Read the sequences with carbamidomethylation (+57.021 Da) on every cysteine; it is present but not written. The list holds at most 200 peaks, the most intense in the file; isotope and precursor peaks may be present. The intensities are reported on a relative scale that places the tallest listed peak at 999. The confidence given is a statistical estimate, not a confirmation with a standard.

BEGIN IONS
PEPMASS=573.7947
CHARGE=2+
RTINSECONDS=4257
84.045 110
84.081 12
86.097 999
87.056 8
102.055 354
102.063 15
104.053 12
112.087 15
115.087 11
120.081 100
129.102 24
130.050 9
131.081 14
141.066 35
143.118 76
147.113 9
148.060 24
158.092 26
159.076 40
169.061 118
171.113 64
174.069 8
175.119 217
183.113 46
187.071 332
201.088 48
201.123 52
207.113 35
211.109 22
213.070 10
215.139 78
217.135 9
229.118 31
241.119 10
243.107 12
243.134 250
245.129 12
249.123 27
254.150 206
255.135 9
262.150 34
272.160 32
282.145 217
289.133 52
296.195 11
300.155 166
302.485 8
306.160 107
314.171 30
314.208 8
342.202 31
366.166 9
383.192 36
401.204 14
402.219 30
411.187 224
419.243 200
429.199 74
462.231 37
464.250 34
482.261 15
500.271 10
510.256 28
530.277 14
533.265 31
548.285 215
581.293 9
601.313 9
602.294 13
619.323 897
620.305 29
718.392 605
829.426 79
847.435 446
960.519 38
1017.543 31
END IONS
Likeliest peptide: EGLEVAELMR - high, 99%
Modified residues: none
Molecular formula: C48H83N13O17S
Calculated mass: 1145.5751 Da
Mass error: -0.2 ppm
Intensity explained: 88%
Cleavages seen: 9 of 9
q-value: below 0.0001
Neutral mass: 1145.575 Da
Annotated peaks:
  175.119 y1 +R
  306.160 y2 +M
  419.243 y3 +L
  548.285 y4 +E
  619.323 y5 +A
  718.392 y6 +V
  847.435 y7 +E
  960.519 y8 +L
  1017.543 y9 +G
  187.071 b2 +EG
  300.155 b3 +L
  429.199 b4 +E
  158.092 y1-NH3
  289.133 y2-NH3
  402.219 y3-NH3
  530.277 y4-H2O
  601.313 y5-H2O
  602.294 y5-NH3
  829.426 y7-H2O
  500.271 y9-H2O++
  169.061 b2-H2O
  282.145 b3-H2O
  411.187 b4-H2O
  510.256 b5-H2O
  581.293 b6-H2O
  102.055 a1
  159.076 a2
  272.160 a3
  401.204 a4
  143.118 internal GL-CO
  171.113 internal GL
  201.088 internal AE
  201.123 internal EV-CO
  211.109 internal EV-H2O
  215.139 internal LE-CO
  229.118 internal EV
  243.134 internal LE
  314.171 internal AEL
  342.202 internal LEV
  84.045 E-H2O immonium
  86.097 L/I immonium
  104.053 M immonium
  112.087 R-NH3 immonium

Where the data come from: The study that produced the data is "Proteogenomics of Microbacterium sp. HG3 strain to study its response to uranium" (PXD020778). Sampled organism(s): Microbacterium sp. Sample conditions: strain: HG3. Proteolytic enzyme: trypsin. Acquired on Q Exactive HF.